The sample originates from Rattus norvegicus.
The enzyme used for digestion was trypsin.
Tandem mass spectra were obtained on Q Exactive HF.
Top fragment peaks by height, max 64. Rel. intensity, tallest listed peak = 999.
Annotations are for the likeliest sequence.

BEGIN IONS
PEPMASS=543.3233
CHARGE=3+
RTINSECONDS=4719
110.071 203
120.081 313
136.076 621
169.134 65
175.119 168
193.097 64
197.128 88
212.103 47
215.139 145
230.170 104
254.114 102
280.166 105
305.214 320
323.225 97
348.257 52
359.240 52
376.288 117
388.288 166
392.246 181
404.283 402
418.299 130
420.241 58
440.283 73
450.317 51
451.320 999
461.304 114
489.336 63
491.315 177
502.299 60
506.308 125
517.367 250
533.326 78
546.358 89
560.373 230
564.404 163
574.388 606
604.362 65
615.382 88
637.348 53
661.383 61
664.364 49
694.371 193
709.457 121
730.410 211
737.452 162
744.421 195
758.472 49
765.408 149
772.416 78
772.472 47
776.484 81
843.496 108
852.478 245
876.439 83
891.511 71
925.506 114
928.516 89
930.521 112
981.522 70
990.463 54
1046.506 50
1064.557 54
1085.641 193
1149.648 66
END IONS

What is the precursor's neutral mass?
Computed: 1626.948 Da. Method: (m/z − 1.00728) × 3.

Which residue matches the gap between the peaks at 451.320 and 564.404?
Here the gap is 113.084, a match for leucine or isoleucine (L/I) with its residue mass of 113.084.

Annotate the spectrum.
y1 451.320, y2 564.404, y4 776.484, y5 891.511, b1 404.283, b2 517.367, b3 574.388, b4 737.452, b5 852.478, b6 981.522, b7 1064.557, y4-H2O 758.472, a1 376.288, a4 709.457, internal T[Dehydrated]I-CO 169.134, internal T[Dehydrated]I 197.128, immonium Y 136.076, whole tag 305.214

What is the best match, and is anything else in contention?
{"[TMTpro]-VLGYDET[Dehydrated]IK[TMTpro]": "85%"}